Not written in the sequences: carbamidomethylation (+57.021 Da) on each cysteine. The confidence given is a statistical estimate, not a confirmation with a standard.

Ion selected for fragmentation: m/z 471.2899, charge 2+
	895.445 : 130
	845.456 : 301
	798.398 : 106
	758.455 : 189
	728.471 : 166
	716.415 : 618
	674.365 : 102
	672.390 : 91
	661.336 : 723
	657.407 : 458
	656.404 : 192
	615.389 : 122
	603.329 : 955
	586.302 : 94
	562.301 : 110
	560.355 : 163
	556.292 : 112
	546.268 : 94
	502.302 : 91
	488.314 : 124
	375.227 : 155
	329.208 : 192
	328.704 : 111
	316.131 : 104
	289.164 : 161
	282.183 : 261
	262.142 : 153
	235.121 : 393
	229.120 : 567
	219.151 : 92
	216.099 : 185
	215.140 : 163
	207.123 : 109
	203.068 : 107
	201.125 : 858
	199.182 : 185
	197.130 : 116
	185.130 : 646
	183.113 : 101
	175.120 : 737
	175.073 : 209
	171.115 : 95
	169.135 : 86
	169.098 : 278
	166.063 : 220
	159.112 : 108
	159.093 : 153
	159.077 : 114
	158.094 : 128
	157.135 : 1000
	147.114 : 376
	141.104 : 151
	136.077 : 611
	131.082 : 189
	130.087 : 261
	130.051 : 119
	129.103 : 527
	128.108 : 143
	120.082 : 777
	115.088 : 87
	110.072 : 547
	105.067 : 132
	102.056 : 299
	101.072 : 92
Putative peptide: ALTPALLDK
ID confidence: 99%
Calculated mass: 940.5593 Da | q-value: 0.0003 | Taxon: Bombyx mori | Precursor neutral mass: 940.565 Da
Assignments:
	895.445 : 130 none
	845.456 : 301 none
	798.398 : 106 none
	758.455 : 189 none
	728.471 : 166 none
	716.415 : 618 none
	674.365 : 102 none
	672.390 : 91 none
	661.336 : 723 none
	657.407 : 458 none
	656.404 : 192 y6
	615.389 : 122 none
	603.329 : 955 none
	586.302 : 94 none
	562.301 : 110 none
	560.355 : 163 none
	556.292 : 112 none
	546.268 : 94 none
	502.302 : 91 none
	488.314 : 124 y4
	375.227 : 155 y3
	329.208 : 192 none
	328.704 : 111 y6(2+)
	316.131 : 104 none
	289.164 : 161 none
	282.183 : 261 none
	262.142 : 153 y2
	235.121 : 393 none
	229.120 : 567 none
	219.151 : 92 none
	216.099 : 185 none
	215.140 : 163 none
	207.123 : 109 none
	203.068 : 107 none
	201.125 : 858 none
	199.182 : 185 none
	197.130 : 116 none
	185.130 : 646 b2
	183.113 : 101 none
	175.120 : 737 none
	175.073 : 209 none
	171.115 : 95 none
	169.135 : 86 none
	169.098 : 278 none
	166.063 : 220 none
	159.112 : 108 none
	159.093 : 153 none
	159.077 : 114 none
	158.094 : 128 none
	157.135 : 1000 a2
	147.114 : 376 y1
	141.104 : 151 none
	136.077 : 611 none
	131.082 : 189 none
	130.087 : 261 y1-NH3
	130.051 : 119 none
	129.103 : 527 y1-H2O
	128.108 : 143 none
	120.082 : 777 none
	115.088 : 87 none
	110.072 : 547 none
	105.067 : 132 none
	102.056 : 299 none
	101.072 : 92 none

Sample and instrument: Taxon: Bombyx mori. Experimental condition: material: whole animal; time: egg, freshly laid (white); stage: egg. Protein cleavage by trypsin. Mass spectrometer: Orbitrap Exploris 480. Fragmentation method: HCD.